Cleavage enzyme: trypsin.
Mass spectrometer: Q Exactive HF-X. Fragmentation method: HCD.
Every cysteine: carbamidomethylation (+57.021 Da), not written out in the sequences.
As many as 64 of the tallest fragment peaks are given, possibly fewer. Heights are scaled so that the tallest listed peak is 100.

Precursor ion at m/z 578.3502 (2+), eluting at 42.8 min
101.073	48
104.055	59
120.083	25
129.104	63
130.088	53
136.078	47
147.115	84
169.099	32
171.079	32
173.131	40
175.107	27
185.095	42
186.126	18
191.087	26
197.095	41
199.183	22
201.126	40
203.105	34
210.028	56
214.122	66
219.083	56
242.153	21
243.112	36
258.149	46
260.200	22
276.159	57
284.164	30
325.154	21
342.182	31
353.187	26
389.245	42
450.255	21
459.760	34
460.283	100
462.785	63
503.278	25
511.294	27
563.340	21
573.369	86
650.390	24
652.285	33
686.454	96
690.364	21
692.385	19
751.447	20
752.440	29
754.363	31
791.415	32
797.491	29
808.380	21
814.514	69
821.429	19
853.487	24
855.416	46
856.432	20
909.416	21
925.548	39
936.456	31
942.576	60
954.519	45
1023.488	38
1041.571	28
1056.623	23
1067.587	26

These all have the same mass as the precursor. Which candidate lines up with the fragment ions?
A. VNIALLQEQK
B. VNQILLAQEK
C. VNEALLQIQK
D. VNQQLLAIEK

Candidate D. Matched b and y ions: 4 for A, 7 for B, 4 for C and 11 for D.

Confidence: very high, 99%
Labelled peaks:
mz,ion
460.283,y4
686.454,y6
573.369,y5
147.115,y1
814.514,y7
214.122,b2
129.104,y1-H2O
462.785,y8-H2O++
942.576,y8
276.159,y2
130.088,y1-NH3
101.073,immonium Q
258.149,y2-H2O
389.245,y3
197.095,b2-NH3
925.548,y8-NH3
243.112,int(NQ)
342.182,b3
797.491,y7-NH3
1056.623,y9
325.154,b3-NH3
242.153,int(QL)
186.126,a2